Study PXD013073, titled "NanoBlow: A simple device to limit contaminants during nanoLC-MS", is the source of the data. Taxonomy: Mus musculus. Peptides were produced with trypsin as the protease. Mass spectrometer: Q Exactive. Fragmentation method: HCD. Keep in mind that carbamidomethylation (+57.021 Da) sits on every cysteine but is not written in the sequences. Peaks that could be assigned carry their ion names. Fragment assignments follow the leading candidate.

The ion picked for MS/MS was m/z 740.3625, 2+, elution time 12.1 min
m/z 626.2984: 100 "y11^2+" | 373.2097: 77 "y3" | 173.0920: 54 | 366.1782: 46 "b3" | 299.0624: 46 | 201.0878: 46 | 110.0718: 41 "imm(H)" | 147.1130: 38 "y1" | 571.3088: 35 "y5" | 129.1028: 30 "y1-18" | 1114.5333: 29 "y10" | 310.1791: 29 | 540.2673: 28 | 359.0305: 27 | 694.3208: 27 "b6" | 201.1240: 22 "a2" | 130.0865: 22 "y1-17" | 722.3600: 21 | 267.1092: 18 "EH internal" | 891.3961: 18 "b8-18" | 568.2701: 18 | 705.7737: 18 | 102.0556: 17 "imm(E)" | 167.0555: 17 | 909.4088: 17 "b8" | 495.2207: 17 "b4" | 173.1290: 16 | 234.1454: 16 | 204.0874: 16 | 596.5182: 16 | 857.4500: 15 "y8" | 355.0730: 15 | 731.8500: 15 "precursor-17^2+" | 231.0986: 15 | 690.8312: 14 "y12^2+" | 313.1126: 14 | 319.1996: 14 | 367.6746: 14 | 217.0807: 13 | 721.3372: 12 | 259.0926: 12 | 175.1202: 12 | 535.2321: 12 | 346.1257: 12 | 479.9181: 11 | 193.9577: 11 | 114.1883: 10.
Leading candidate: VEHEQASQPTPEK, very high, 99%
Modifications: none
Elemental formula: C62H98N18O24
Monoisotopic mass: 1478.7001 Da
Error: +7.0 ppm
Cleavages seen: 9 of 12
Protein match: Dystrobrevin alpha (Dtna, Q9D2N4)
Location: 492-504
Protein's organism: Mus musculus